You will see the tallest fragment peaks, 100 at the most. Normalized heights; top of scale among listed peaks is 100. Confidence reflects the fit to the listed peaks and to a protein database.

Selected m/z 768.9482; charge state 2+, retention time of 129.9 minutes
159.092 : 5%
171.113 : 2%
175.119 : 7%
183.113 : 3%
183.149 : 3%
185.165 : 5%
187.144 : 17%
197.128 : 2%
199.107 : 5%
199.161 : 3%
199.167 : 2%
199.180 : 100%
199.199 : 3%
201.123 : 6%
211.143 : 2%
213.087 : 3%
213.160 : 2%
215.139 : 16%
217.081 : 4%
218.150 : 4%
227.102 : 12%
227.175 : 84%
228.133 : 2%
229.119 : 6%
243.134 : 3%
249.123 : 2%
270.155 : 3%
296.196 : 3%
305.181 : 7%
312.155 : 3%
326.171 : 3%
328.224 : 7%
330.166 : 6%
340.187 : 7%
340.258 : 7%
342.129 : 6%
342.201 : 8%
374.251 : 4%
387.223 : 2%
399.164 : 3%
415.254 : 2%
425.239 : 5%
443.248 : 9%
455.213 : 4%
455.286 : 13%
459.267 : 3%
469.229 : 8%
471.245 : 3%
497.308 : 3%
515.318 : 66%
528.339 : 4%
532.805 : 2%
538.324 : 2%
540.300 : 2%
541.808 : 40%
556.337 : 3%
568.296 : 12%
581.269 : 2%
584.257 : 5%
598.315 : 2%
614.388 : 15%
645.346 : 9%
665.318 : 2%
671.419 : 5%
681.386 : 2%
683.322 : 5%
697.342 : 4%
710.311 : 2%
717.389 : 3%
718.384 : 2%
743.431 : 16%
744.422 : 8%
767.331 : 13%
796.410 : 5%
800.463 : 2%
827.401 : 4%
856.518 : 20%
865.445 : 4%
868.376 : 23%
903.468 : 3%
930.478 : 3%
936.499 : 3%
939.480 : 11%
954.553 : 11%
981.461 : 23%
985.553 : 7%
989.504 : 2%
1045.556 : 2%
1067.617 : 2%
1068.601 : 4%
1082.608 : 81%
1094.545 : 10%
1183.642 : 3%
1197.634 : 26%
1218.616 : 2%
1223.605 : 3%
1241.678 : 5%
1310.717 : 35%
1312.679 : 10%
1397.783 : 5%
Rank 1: IILDPELEVPLSAK, near certain, 99%
Chemical formula: C71H121N15O22; Precursor error: +0.5 ppm; Species: Aquifex aeolicus; Neutral mass: 1535.882 Da
Fragment ions: 183.149 (internal PL-CO), 197.128 (internal VP), 199.107 (internal PE-CO), 199.180 (a2), 201.123 (y2-NH3), 211.143 (internal PL), 213.087 (internal DP), 215.139 (internal EL-CO), 218.150 (y2), 227.102 (internal PE), 227.175 (b2), 229.119 (internal LD), 243.134 (internal EL), 305.181 (y3), 326.171 (internal LDP), 340.187 (internal PEL), 340.258 (b3), 342.129 (internal DPE), 342.201 (internal ILD), 455.213 (internal LDPE), 455.286 (b4), 469.229 (internal PELE), 471.245 (internal ELEV), 497.308 (y5-H2O), 515.318 (y5), 532.805 (y10-H2O++), 541.808 (y10++), 568.296 (internal PELEV), 614.388 (y6), 681.386 (b6), 743.431 (y7), 856.518 (y8), 985.553 (y9), 1082.608 (y10), 1197.634 (y11), 1310.717 (y12)

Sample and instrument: The sample was prepared from Aquifex aeolicus. Peptides were produced with trypsin as the protease. Setup: Q Exactive, HCD.